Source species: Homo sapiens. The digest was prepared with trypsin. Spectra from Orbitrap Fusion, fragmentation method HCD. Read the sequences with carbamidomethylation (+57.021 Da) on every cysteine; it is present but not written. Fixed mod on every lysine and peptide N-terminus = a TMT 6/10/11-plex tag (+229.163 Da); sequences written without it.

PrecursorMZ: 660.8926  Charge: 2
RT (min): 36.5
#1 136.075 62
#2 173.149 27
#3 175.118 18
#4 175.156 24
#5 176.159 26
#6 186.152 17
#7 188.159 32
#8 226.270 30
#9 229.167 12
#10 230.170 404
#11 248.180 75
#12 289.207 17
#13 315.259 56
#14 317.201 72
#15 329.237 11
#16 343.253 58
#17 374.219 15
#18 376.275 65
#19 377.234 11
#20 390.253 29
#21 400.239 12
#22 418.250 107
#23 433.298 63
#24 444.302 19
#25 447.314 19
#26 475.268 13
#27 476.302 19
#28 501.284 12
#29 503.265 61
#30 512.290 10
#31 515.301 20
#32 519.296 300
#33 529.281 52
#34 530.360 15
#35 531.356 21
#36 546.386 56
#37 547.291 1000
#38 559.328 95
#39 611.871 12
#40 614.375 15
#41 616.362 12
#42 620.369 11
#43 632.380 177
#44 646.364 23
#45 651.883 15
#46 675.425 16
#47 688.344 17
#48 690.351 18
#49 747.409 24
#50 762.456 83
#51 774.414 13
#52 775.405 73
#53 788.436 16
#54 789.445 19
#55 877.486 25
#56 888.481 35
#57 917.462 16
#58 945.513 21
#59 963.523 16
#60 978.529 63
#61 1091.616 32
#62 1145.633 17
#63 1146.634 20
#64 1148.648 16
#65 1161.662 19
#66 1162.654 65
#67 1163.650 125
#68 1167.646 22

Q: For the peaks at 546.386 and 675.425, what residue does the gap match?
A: A difference of 129.039 is observed; it matches glutamate (E), residue mass 129.043.

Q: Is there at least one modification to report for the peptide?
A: None.

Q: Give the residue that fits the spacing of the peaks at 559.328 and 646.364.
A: The two peaks differ by 87.036; this matches serine (S), residue mass 87.032.

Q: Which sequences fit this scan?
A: LTDSELGK
Estimated confidence: 0.99

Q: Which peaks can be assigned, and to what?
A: 230.170 intact tag | 315.259 a(1) | 343.253 b(1) | 376.275 y(1) | 433.298 y(2) | 444.302 b(2) | 546.386 y(3) | 559.328 b(3) | 646.364 b(4) | 651.883 prec-H2O^2 | 675.425 y(4) | 747.409 a(5) | 762.456 y(5) | 775.405 b(5) | 877.486 y(6) | 888.481 b(6) | 945.513 b(7) | 978.529 y(7)

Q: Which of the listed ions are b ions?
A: b1, b2, b3, b4, b5, b6 and b7.

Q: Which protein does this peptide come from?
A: Vacuolar protein sorting-associated protein 54 (VPS54, Q9P1Q0), residues 587 to 594.